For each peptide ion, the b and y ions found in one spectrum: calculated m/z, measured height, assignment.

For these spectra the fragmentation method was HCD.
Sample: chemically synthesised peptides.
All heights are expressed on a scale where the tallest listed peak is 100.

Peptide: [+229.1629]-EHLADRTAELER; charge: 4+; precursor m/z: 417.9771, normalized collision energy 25
> (175.119 3.0) "y1"
> (248.639 10.0) "b2 2+"
> (305.182 3.0) "b3 2+"
> (359.213 6.0) "b1"
> (391.879 2.0) "y10 3+"
> (417.246 3.0) "y3"
> (418.221 100.0) "b9 3+"
> (437.565 1.0) "y11 3+"
> (437.741 4.0) "y7 2+"
> (495.254 9.0) "y8 2+"
> (496.272 25.0) "b2"
> (530.773 48.0) "y9 2+"
> (546.288 1.0) "y4"
> (587.315 19.0) "y10 2+"
> (626.828 3.0) "b9 2+"
> (683.370 1.0) "b10 2+"

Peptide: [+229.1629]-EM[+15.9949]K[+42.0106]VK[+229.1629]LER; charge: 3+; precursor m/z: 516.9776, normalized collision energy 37
> (175.119 100.0) "y1"
> (304.162 5.0) "y2"
> (338.681 4.0) "b3 2+"
> (359.213 15.0) "b1"
> (387.755 4.0) "y4 2+"
> (417.246 5.0) "y3"
> (437.290 5.0) "y5 2+"
> (506.248 2.0) "b2"
> (522.342 20.0) "y6 2+"
> (566.844 21.0) "b5 2+"
> (595.860 3.0) "y7 2+"
> (623.386 6.0) "b6 2+"
> (676.354 5.0) "b3"
> (687.907 16.0) "b7 2+"
> (774.503 2.0) "y4"
> (873.572 1.0) "y5"

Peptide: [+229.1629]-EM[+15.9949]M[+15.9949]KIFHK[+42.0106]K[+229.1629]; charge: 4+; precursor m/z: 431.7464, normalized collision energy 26
> (357.901 5.0) "y6 3+"
> (359.213 35.0) "b1"
> (376.276 60.0) "y1"
> (406.913 16.0) "y7 3+"
> (455.924 2.0) "y8 3+"
> (506.248 35.0) "b2"
> (536.347 100.0) "y6 2+"
> (609.865 22.0) "y7 2+"
> (653.284 4.0) "b3"

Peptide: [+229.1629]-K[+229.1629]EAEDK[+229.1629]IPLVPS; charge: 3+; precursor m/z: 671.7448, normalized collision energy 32
> (203.103 100.0) "y2"
> (302.171 6.2) "y3"
> (358.739 4.6) "b2 2+"
> (394.258 3.1) "b3 2+"
> (458.779 3.1) "b4 2+"
> (512.308 1.5) "y5"
> (516.292 12.3) "b5 2+"
> (694.921 16.9) "b6 2+"
> (751.463 41.5) "b7 2+"
> (799.990 7.7) "b8 2+"
> (856.532 49.2) "b9 2+"
> (906.066 38.5) "b10 2+"
> (1031.577 4.6) "b5"

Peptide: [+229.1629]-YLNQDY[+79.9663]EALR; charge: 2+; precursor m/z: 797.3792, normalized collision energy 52
> (175.119 100.0) "y1"
> (288.203 14.0) "y2"
> (359.240 24.0) "y3"
> (393.234 86.0) "b1"
> (488.283 4.0) "y4"
> (506.318 28.0) "b2"
> (620.361 18.0) "b3"
> (731.312 5.0) "y5"
> (748.419 4.0) "b4"
> (863.446 16.0) "b5"

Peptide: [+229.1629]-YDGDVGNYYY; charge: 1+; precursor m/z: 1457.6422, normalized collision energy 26
> (393.234 15.0) "b1"
> (508.260 58.0) "b2"
> (565.282 7.0) "b3"
> (680.309 95.0) "b4"
> (779.377 49.0) "b5"
> (836.399 23.0) "b6"
> (950.442 66.0) "b7"
> (1113.505 100.0) "b8"
> (1276.568 84.0) "b9"

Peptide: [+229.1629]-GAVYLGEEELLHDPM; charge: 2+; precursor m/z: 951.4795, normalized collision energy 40
> (150.058 2.0) "y1"
> (247.111 27.0) "y2"
> (287.192 9.0) "b1"
> (358.229 33.0) "b2"
> (362.138 5.0) "y3"
> (457.297 73.0) "b3"
> (499.197 3.0) "y4"
> (620.361 100.0) "b4"
> (733.445 63.0) "b5"
> (790.466 42.0) "b6"
> (919.509 42.0) "b7"
> (1048.551 35.0) "b8"
> (1177.594 45.0) "b9"
> (1290.678 10.0) "b10"
> (1403.762 3.0) "b11"

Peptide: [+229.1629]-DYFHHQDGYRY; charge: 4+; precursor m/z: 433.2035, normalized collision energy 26
> (182.081 8.0) "y1"
> (251.126 3.0) "y3 2+"
> (279.637 3.0) "y4 2+"
> (310.487 5.0) "b5 3+"
> (337.151 2.0) "y5 2+"
> (338.182 26.0) "y2"
> (345.197 70.0) "b1"
> (353.173 8.0) "b6 3+"
> (359.162 3.0) "y8 3+"
> (391.516 49.0) "b7 3+"
> (396.698 7.0) "b4 2+"
> (401.180 2.0) "y6 2+"
> (408.184 4.0) "y9 3+"
> (410.523 10.0) "b8 3+"
> (462.539 10.0) "y10 3+"
> (465.227 36.0) "b5 2+"
> (469.709 24.0) "y7 2+"
> (501.246 28.0) "y3"
> (508.260 100.0) "b2"
> (516.911 5.0) "b10 3+"
> (529.256 17.0) "b6 2+"
> (538.239 59.0) "y8 2+"
> (558.267 91.0) "y4"
> (586.770 6.0) "b7 2+"
> (611.773 10.0) "y9 2+"
> (615.281 10.0) "b8 2+"
> (655.329 31.0) "b3"
> (673.294 36.0) "y5"
> (792.388 77.0) "b4"
> (801.353 21.0) "y6"
> (938.411 12.0) "y7"